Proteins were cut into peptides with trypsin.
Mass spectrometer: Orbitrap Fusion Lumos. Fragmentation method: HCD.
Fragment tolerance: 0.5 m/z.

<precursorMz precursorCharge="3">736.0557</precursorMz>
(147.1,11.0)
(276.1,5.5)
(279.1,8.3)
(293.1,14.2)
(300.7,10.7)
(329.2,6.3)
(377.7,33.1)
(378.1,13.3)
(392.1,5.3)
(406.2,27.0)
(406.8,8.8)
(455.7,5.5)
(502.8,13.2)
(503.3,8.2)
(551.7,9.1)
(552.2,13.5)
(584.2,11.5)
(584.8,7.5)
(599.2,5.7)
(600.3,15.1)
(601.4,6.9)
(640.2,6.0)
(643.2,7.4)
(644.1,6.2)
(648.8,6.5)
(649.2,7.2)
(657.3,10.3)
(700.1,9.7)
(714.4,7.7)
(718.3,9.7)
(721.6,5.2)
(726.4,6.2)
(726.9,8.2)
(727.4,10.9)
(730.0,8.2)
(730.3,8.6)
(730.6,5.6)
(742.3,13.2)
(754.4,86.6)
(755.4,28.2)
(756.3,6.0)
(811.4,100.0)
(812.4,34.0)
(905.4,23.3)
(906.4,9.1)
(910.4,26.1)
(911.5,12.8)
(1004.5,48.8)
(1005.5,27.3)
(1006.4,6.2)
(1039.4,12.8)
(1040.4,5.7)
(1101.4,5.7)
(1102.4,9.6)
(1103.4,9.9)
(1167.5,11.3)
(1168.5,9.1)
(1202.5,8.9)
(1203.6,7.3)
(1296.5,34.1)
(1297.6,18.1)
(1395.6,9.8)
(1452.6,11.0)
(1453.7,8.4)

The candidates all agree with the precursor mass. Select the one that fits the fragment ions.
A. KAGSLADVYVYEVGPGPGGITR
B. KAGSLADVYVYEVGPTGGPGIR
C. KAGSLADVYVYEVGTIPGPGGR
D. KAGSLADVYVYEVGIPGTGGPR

KAGSLADVYVYEVGPGPGGITR, choice A.

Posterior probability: 99%
Peak identities:
276.1: y2
300.7: y6(2+)
329.2: y7(2+)
377.7: y8(2+)
406.2: y9(2+)
455.7: y10(2+)
502.8: b10(2+)
503.3: y5
584.2: b11(2+)
600.3: y6
601.4: y6 iso1
643.2: b7
649.2: b12(2+)
657.3: y7
714.4: a8
718.3: b14-17(2+) or b14-18(2+)
726.9: b14(2+)
730.3: p-18(3+)
742.3: b8
754.4: y8
755.4: y8 iso1
811.4: y9
812.4: y9 iso1
905.4: b9
906.4: b9 iso1
910.4: y10
911.5: y10 iso1
1004.5: b10
1005.5: b10 iso1
1039.4: y11 or y21(2+)
1167.5: b11
1168.5: b11 iso1
1202.5: y12
1203.6: y12 iso1
1296.5: b12
1297.6: b12 iso1
1395.6: b13
1452.6: b14
1453.7: b14 iso1